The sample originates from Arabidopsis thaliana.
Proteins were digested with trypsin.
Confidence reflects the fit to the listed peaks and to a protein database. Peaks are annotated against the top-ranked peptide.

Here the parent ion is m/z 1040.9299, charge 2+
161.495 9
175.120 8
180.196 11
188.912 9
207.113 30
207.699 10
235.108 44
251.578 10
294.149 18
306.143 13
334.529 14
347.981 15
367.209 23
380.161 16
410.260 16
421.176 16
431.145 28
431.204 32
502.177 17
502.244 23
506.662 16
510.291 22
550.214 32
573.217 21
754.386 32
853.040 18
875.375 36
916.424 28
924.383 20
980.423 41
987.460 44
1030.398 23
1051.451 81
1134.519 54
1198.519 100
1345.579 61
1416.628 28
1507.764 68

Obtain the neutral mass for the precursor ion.
Using (m/z − 1.00728) × 2, the mass is 2079.845 Da.

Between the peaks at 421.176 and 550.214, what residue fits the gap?
Peak-to-peak difference 129.038; matches glutamate (E), residue mass 129.043.

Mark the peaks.
y2+	294.149
y3+	431.204
y4+	502.244
y8+	980.423
y9+	1051.451
y10+	1198.519
y11+	1345.579
y12+	1416.628
b2+	235.108
b3+	306.143
b4+	421.176
b5+	550.214
b9+	1030.398
y3-CH4SO+	367.209
y10-CH4SO+	1134.519
a2+	207.113

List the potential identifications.
YAADEDAFFADYAEAHM(+15.99)K
Certainty: confident, 99%